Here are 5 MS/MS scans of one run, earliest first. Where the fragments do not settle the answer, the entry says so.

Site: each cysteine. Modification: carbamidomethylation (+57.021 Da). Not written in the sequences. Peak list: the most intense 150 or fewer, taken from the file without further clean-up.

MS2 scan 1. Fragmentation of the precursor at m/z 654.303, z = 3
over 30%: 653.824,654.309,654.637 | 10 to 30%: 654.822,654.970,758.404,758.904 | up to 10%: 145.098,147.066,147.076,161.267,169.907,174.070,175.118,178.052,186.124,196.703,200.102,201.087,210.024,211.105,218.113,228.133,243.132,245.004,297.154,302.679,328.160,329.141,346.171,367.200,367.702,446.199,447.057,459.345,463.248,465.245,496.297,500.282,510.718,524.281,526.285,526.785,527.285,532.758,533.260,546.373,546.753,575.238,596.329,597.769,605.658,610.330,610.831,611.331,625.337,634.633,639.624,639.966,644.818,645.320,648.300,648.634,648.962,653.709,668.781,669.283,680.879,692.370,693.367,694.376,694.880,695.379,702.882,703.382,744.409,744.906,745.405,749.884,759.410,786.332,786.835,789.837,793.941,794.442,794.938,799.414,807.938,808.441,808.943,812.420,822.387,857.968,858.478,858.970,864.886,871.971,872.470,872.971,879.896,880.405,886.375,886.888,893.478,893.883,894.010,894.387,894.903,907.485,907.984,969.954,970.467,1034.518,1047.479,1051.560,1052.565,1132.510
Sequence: ATSLGRPEEEEDELAHR + a sodium ion in place of a proton (+21.982 Da) (site open)
Probability correct: 0.40
Alternatives: none in contention
Precursor neutral mass: 1959.887 Da
Explained peaks:
m/z 145.098: a2
m/z 175.118: y1
m/z 446.199: y7++
m/z 496.297: y4
m/z 510.718: y8++
m/z 575.238: y9++
m/z 625.337: y5
m/z 648.300: precursor-H2O+++
m/z 648.634: precursor-H2O+++ isotope
m/z 648.962: precursor-H2O+++ 2nd isotope
m/z 668.781: b12++
m/z 669.283: b12++ isotope
m/z 786.332: y13-NH3++
m/z 786.835: y13-NH3++ isotope
m/z 789.837: b14++
m/z 812.420: b8
m/z 893.883: b16++
m/z 894.387: b16++ isotope
m/z 894.903: y15++

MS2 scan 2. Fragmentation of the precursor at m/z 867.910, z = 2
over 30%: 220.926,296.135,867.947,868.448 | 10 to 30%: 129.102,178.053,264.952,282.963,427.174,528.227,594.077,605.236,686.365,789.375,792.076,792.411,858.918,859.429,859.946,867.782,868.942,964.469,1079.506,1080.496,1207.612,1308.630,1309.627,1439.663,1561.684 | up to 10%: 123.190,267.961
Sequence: ASHMTKDMFPGPYPR
Probability correct: 0.90
Alternatives: none in contention
Modified residues: none
Intensity explained: 30%
Precursor neutral mass: 1733.805 Da
Explained peaks:
m/z 296.135: b3
m/z 427.174: b4
m/z 528.227: b5
m/z 686.365: y6
m/z 858.918: precursor-H2O++
m/z 964.469: y8
m/z 1079.506: y9
m/z 1207.612: y10
m/z 1308.630: y11
m/z 1309.627: y11 isotope
m/z 1439.663: y12

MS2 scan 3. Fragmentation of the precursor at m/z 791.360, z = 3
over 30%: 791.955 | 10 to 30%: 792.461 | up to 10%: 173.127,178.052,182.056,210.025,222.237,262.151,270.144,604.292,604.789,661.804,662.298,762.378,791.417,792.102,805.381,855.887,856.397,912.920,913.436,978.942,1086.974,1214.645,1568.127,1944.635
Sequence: LSSEMNTSTVN[+0.9840]SAREELMESR
Probability correct: 0.40
Alternatives: none in contention
Precursor neutral mass: 2371.058 Da
Explained peaks:
m/z 173.127: a2
m/z 262.151: y2
m/z 270.144: b3-H2O
m/z 604.292: y10++
m/z 604.789: y10++ isotope
m/z 661.804: y11++
m/z 805.381: y14++
m/z 855.887: y15++
m/z 912.920: y16++

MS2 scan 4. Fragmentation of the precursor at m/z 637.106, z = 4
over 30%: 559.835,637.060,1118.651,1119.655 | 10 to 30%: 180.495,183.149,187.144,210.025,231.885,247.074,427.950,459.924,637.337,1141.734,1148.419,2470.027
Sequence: MDTLPIQKQEQIPLTYIVEKR as its M+2 isotope
Probability correct: 0.60
Alternatives: none in contention
Precursor neutral mass: 2544.395 Da (M+2 peak)
Explained peaks:
m/z 247.074: b2
m/z 559.835: y9++
m/z 1118.651: y9
m/z 1119.655: y9 isotope

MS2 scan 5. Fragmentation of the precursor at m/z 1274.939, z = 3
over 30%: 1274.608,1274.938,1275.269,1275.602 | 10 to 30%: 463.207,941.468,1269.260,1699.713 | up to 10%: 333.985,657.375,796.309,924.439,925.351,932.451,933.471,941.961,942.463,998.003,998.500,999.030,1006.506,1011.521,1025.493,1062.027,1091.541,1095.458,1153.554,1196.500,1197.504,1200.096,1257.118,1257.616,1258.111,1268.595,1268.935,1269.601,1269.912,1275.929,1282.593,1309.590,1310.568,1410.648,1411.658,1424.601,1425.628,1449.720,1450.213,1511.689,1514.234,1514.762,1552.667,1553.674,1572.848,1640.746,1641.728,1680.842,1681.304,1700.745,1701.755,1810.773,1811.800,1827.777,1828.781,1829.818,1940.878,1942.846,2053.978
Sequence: no confident match
Precursor neutral mass: 3821.795 Da

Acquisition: The study covers Homo sapiens and Mus musculus. For digestion, trypsin was used. Tandem mass spectra were obtained on Q Exactive.